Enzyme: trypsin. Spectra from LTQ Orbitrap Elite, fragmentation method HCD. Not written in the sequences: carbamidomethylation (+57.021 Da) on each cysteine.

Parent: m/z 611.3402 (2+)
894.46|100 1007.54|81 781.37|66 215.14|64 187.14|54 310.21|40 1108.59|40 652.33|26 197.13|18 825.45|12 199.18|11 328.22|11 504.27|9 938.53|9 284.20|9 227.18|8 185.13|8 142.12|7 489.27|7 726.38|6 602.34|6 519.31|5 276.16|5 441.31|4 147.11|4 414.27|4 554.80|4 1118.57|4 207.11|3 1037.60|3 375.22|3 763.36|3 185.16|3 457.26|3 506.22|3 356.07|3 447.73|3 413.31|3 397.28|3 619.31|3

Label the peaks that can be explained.
147.11 y1, 276.16 y2, 375.22 y3, 489.27 y4, 652.33 y5, 781.37 y6, 894.46 y7, 447.73 y7++, 1007.54 y8, 504.27 y8++, 1108.59 y9, 554.80 y9++, 215.14 b2, 328.22 b3, 441.31 b4, 763.36 y6-H2O, 197.13 b2-H2O, 310.21 b3-H2O, 187.14 a2, 413.31 a4, 602.34 precursor-H2O++, 199.18 internal-IL-CO, 227.18 internal-IL, 457.26 internal-TILE, 506.22 internal-EYNV

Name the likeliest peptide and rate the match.
ITILEYNVEK
Reliability: 99%

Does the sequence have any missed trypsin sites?
None present.

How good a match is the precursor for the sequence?
Against the calculated m/z of 611.3399, the error is +0.5 ppm.